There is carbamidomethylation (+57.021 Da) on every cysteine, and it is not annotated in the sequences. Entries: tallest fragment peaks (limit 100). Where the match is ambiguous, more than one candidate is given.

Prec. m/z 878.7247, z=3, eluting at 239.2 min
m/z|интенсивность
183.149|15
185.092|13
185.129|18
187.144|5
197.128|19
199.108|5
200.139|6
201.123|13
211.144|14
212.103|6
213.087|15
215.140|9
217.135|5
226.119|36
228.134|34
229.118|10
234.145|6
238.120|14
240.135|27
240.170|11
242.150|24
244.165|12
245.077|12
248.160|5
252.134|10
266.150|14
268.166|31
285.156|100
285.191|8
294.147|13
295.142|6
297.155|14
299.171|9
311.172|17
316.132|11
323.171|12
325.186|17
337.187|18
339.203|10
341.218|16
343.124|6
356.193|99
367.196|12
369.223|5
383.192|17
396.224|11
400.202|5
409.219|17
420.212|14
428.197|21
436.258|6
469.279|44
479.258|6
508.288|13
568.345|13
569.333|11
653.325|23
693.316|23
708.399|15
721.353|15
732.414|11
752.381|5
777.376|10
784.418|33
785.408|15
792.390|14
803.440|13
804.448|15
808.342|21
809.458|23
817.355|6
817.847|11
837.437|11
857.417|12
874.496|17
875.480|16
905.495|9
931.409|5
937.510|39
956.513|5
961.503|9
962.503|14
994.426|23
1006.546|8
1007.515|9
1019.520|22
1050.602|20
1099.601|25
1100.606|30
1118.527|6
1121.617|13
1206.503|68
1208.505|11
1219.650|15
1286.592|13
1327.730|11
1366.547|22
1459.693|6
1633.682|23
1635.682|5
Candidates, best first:
1) [Carbamyl]-ALGALVDSCAPGLCPDWDSWDASK (0.99)
Mods: carbamylation on the N-terminus | Calculated monoisotopic mass: 2633.1526 Da | Mass error: -0.1 ppm | Matched intensity: 39% | Bonds covered: 13 of 23 | Source protein: Filamin-A (FLNA, P21333) | Position in protein: 197-220 | Residues the ladder does not order: A1-L2, D7-A10, P11-L13, P15-D16, S19-W20, D21-A22, S23-K24
What each peak is: 200.139: a2+, 226.119: internal APG, 228.134: b2+, 234.145: y2+, 242.150: internal LGA, 268.166: internal PGL, 285.156: b3+, 339.203: internal APGL, 341.218: internal GALV, 356.193: b4+, 420.212: y4+, 428.197: internal PGLC, 469.279: b5+, 568.345: b6+, 693.316: y6+, 752.381: b8-H2O+, 808.342: y7+, 817.355: y14++, 994.426: y8+, 1206.503: y10+, 1366.547: y11+, 1633.682: y14+

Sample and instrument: Species sampled: Homo sapiens. The sample: material: cell line; strain: JHOS4. Proteins were digested with trypsin. For these spectra the fragmentation method was HCD.